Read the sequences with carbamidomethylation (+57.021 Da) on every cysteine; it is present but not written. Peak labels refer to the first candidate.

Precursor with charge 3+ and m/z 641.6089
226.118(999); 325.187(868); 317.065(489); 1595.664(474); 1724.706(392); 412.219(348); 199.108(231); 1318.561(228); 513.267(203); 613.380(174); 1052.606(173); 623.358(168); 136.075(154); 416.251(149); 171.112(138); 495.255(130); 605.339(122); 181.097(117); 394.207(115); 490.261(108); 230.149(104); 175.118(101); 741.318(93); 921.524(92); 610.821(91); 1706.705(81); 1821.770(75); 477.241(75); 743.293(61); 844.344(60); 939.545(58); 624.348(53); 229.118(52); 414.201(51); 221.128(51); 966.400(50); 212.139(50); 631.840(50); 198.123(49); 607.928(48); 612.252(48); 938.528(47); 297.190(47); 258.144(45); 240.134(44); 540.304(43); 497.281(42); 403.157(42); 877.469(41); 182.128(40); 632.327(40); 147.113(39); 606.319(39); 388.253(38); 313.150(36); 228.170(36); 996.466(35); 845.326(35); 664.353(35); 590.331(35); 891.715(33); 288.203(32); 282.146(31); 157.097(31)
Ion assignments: -
Best hit: no reliable match
Precursor neutral mass: 1921.805 Da

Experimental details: The sample derives from Homo sapiens. Sample conditions: material: cerebrospinal fluid. Protein cleavage by trypsin. MS used: Q Exactive. The peak lists were processed by MaxQuant, which moves fragments of known charge to their 1+ m/z.